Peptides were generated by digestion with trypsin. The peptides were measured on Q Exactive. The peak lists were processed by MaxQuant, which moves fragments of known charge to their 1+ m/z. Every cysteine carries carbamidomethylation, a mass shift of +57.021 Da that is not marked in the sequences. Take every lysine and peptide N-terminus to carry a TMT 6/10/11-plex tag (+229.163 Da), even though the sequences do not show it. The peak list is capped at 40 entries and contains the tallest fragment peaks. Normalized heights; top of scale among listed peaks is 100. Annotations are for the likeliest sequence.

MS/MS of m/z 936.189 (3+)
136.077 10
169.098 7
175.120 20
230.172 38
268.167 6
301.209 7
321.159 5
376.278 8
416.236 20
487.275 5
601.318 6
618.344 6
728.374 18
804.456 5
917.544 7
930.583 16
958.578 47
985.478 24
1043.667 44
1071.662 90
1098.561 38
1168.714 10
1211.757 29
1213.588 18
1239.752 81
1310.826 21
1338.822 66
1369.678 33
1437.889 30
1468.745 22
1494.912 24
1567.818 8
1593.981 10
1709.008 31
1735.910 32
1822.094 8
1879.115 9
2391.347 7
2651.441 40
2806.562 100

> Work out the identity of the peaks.
175.120 = y1 +R, 728.374 = y6, 985.478 = y9 +GAE, 1098.561 = y10 +L, 1213.588 = y11 +D, 1369.678 = y13 +GV, 1468.745 = y14 +V, 1567.818 = y15 +V, 1735.910 = y17 +PA, 2391.347 = y21, 301.209 = b1 +A, 416.236 = b2 +D, 487.275 = b3 +A, 601.318 = b4 +N, 958.578 = b5 +K, 1071.662 = b6 +L, 1168.714 = b7 +P, 1239.752 = b8 +A, 1338.822 = b9 +V, 1437.889 = b10 +V, 1494.912 = b11 +G, 1593.981 = b12 +V, 1709.008 = b13 +D, 1822.094 = b14 +L, 1879.115 = b15 +G, 321.159 = y2-NH3, 930.583 = a5, 1043.667 = a6, 1211.757 = a8, 1310.826 = a9, 2806.562 = precursor, 169.098 = internal-PA, 268.167 = internal-PAV, 136.077 = immonium Y, 230.172 = whole tag

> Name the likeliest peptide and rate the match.
ADANKLPAVVGVDLGAEGYAVYR
ID confidence: 99%

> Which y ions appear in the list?
y1, y6, y9, y10, y11, y13, y14, y15, y17 and y21.

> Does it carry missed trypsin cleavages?
Missed cleavages: 1; C-terminal to K5.

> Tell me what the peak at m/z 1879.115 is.
The signal at m/z 1879.115 corresponds to b15, namely the first 15 residues (ADANKLPAVVGVDLG), charge 1+.